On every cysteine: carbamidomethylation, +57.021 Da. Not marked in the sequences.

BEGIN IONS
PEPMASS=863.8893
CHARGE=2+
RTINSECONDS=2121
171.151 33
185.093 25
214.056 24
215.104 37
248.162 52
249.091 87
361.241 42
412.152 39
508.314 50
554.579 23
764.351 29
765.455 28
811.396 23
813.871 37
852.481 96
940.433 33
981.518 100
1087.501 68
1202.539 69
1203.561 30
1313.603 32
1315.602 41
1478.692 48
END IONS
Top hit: TM[Oxidation]YLDFESSDIFSR (very likely, 90%)
Calculated mass: 1725.7556 Da
Mass error: +4.9 ppm
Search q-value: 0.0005
Order not shown by the fragments: T1-M2, S8-R14
What each peak is:
249.091  b2
1202.539  y10
1087.501  y9
1478.692  y12
1315.602  y11
412.152  b3
940.433  y8
185.093  b2-CH4SO
811.396  y7

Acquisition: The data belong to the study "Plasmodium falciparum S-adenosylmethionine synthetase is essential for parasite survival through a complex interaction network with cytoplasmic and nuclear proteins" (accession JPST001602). Recorded for this sample: organism: Plasmodium falciparum; strain: NF54; extract: streptavidin pull-down of biotinylated proteins; method: nanoLC-MS/MS Orbitrap Exploris 480 DDA positive mode. The sample was digested using trypsin. Fragmentation by HCD.